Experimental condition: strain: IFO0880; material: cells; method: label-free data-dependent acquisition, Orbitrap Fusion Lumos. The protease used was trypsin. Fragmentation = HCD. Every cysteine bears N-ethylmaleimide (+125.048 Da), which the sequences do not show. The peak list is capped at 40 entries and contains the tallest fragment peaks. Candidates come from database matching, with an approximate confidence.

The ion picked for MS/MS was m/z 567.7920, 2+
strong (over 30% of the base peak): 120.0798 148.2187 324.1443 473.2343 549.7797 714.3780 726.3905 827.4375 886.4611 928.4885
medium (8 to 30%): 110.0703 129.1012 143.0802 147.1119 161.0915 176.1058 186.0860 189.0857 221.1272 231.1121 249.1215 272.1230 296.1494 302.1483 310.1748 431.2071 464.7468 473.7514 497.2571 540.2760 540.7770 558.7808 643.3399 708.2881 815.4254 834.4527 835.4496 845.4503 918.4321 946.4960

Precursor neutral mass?
1133.569 Da, found by subtracting 1.00728 from the m/z and multiplying the difference by 2.

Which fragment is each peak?
immonium F (120.0798), y1-H2O+ (129.1012), y1+ (147.1119), a2+ (221.1272), b2-H2O+ (231.1121), b2+ (249.1215), b3-H2O+ (302.1483), y4+ (473.2343), p-H2O++ (558.7808), y6+ (643.3399), y7+ (714.3780), y8+ (815.4254), y9+ (886.4611)

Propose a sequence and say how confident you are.
* FTATAGLPDNK, probability 99%

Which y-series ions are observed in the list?
y1, y4, y6, y7, y8 and y9.

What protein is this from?
BY PROTMAP: gi|472587753|gb|EMS25249.1| pre-mRNA-splicing factor RBM22/SLT11 [Rhodosporidium toruloides NP11] gi|647398813|emb|CDR43047.1| RHTO0S07e07272g1_1 [Rhodosporidium toruloides] (FGENESH: predicted gene_7.233, A0A0K3CHA3, Rhodotorula toruloides), residues 247 to 257 (other genes whose proteins hold it: 1).